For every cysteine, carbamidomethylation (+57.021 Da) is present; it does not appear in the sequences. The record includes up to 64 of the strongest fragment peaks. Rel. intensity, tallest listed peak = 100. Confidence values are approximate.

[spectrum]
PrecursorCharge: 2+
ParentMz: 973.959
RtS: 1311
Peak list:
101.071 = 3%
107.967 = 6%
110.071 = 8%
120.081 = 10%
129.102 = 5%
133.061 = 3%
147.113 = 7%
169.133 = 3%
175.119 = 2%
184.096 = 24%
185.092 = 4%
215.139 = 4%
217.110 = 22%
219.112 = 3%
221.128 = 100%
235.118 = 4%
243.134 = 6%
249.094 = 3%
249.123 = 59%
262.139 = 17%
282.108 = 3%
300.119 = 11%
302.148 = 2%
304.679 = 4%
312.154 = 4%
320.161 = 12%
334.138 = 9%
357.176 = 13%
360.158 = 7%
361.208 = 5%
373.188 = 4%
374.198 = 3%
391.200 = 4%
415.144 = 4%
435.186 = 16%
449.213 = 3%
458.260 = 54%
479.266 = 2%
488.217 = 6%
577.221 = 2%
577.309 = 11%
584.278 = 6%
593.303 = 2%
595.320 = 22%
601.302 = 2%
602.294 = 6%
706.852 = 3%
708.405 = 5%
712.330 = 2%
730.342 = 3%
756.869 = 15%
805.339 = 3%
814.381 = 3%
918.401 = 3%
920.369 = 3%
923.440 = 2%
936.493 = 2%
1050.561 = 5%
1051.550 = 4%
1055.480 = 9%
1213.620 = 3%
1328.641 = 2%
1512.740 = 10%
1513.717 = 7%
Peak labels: 110.071 (Imm-H); 120.081 (Imm-F); 129.102 (y(1)-H2O); 147.113 (y(1)); 185.092 (int. PS); 219.112 (int. FA); 221.128 (a(2)); 235.118 (int. HP); 249.123 (b(2)); 262.139 (y(2)); 282.108 (int. DPS-H2O); 300.119 (int. DPS); 302.148 (b(3)-H2O); 312.154 (int. PVD); 320.161 (b(3)); 334.138 (int. FAD); 361.208 (y(3)); 415.144 (int. DPSD); 435.186 (b(4)); 449.213 (int. HPVD); 458.260 (y(4)); 577.221 (int. PSDYN); 577.309 (y(5)-H2O); 593.303 (int. NK(succ)IH); 595.320 (y(5)); 708.405 (y(6)); 756.869 (y(12)++); 805.339 (int. PSDYNK(succ)); 814.381 (y(13)++); 923.440 (y(15)++); 1050.561 (y(8)); 1213.620 (y(9)); 1328.641 (y(10)); 1512.740 (y(12))
Best hit: TFADPSDYNK(succ)IHPVDK (fairly high, 90%)
Elemental formula: C87H127N21O30 | Theoretical neutral mass: 1945.9058 Da | From protein: Aconitate hydratase, mitochondrial (Aco2, Q99KI0) | Residues: 708-723 | Species: Mus musculus | Observed mass: 1945.903 Da | Termini: one end was not made by the enzyme | Order not fixed by the main ion series: P5-S6, N9-K10

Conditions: Species of origin: Mus musculus. The sample: strain: C57BL/6; material: brain tissue; treatment: sham (saline injection); time: 3 days after surgery; extract: succinyllysine-enriched peptides. The proteins had been digested by trypsin. Instrument: Q Exactive HF (fragmentation by HCD).